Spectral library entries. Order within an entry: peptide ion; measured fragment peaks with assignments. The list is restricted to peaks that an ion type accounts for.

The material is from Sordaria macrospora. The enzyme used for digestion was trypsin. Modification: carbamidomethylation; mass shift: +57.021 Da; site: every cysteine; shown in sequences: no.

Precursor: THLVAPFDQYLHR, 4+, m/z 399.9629
120.081: 50.5 (Imm-F)
136.076: 17.8 (Imm-Y)
175.119: 35.3 (y1)
217.133: 31.2 (b4-18(2+))
221.103: 5.0 (b2-18)
235.108: 5.1 (int(FD-28))
239.114: 59.8 (b2)
244.092: 15.3 (int(DQ))
245.130: 8.3 (int(PF))
251.150: 7.8 (int(HL))
263.102: 5.7 (int(FD))
312.177: 45.8 (y2)
334.188: 5.7 (b3-18)
352.198: 100.0 (b3)
359.182: 6.3 (y8(3+))
360.156: 13.5 (int(PFD))
391.161: 5.3 (int(FDQ))
416.208: 11.0 (y6(2+))
425.262: 35.4 (y3)
451.266: 62.5 (b4)
488.212: 11.2 (int(PFDQ))
494.308: 6.8 (a5)
504.292: 7.0 (b5-18)
522.302: 48.5 (b5)
538.271: 15.5 (y8(2+))
588.325: 50.0 (y4)
651.279: 5.6 (int(PFDQY))
699.360: 25.8 (y5-17)
716.384: 35.1 (y5)
814.382: 5.5 (y6-17)
831.414: 64.4 (y6)
978.476: 50.9 (y7)
Probability: 99%